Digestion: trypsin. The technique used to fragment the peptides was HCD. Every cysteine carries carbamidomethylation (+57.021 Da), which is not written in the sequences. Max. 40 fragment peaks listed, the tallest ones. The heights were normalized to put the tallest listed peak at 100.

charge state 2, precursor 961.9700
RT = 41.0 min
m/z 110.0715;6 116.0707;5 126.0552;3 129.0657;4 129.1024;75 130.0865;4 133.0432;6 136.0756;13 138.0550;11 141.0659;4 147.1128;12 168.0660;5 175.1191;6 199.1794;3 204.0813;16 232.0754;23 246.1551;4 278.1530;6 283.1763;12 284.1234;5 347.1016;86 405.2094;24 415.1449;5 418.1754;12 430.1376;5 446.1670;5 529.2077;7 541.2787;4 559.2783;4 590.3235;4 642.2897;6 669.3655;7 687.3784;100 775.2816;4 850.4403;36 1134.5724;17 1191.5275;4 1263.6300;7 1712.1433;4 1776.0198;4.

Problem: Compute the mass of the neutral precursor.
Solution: By the relation M = (m/z − 1.00728) × 2, M is 1921.925 Da.

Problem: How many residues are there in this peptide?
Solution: Residues: 19.

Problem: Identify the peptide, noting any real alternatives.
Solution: CADVTLEGQVYPGKGGGSK
Reliability: secure

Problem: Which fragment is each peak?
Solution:
687.3784	y8
347.1016	b3
129.1024	y1-18
850.4403	y9
405.2094	y5
232.0754	b2
204.0813	a2
136.0756	imm(Y)
147.1128	y1
418.1754	a4
283.1763	internal-PGK
1263.6300	y13
529.2077	b5-18
669.3655	y8-18
133.0432	a1
642.2897	b6-18
446.1670	b4
559.2783	y12-17^2
590.3235	y7
130.0865	y1-17

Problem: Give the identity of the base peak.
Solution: The peak at m/z 687.3784 comes from y8, that is, the last 8 residues (PGKGGGSK), charge 1+.

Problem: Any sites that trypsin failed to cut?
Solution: 1, namely after K14.

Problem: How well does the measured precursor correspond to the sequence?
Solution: Calculated m/z 961.9675 implies an error of +2.6 ppm.